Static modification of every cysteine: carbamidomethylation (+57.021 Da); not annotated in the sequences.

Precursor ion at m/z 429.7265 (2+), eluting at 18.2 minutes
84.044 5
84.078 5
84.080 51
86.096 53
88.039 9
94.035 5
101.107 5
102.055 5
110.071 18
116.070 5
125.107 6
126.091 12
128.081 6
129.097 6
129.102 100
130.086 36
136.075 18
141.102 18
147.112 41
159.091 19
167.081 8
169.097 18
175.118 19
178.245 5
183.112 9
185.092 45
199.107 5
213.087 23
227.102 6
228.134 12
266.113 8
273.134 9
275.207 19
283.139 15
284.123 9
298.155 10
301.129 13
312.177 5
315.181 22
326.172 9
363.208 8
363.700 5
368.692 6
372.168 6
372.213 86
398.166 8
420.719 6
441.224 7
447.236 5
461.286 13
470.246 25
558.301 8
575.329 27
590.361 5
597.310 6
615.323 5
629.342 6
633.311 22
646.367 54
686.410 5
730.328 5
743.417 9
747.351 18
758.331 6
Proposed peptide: DPANWKK [0.99]
Mods: none
Formula: C39H59N11O11
Mass error: -1.3 ppm
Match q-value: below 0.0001
Taxon: Prevotella intermedia
Observed mass: 857.438 Da
Residues whose order the peaks leave open: none
Annotation:
- immonium K-NH3, 84.080
- a1, 88.039
- immonium K, 101.107
- y1-H2O, 129.102
- y1-NH3, 130.086
- internal-PA-CO, 141.102
- y1, 147.112
- immonium W, 159.091
- internal-PA, 169.097
- a2, 185.092
- b2, 213.087
- b3-H2O, 266.113
- internal-NW-CO, 273.134
- y2, 275.207
- internal-PAN, 283.139
- b3, 284.123
- internal-NW, 301.129
- internal-WK, 315.181
- y6-NH3²⁺, 363.700
- internal-ANW, 372.168
- y6²⁺, 372.213
- b4, 398.166
- precursor-H2O²⁺, 420.719
- y3, 461.286
- y4-NH3, 558.301
- y4, 575.329
- internal-PANWK, 597.310
- y5-NH3, 629.342
- y5, 646.367
- y6, 743.417

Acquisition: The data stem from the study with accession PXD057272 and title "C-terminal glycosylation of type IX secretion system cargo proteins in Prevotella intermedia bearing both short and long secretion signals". Sampled organism(s): Prevotella intermedia ATCC 25611 = DSM 20706. The sample: strain: ATCC 25611; medium: brain-heart infusion and tryptic soy broth with hemin, vitamin K and cysteine; time: 24 h growth. Protease used: trypsin. Data were collected on Orbitrap Fusion Lumos.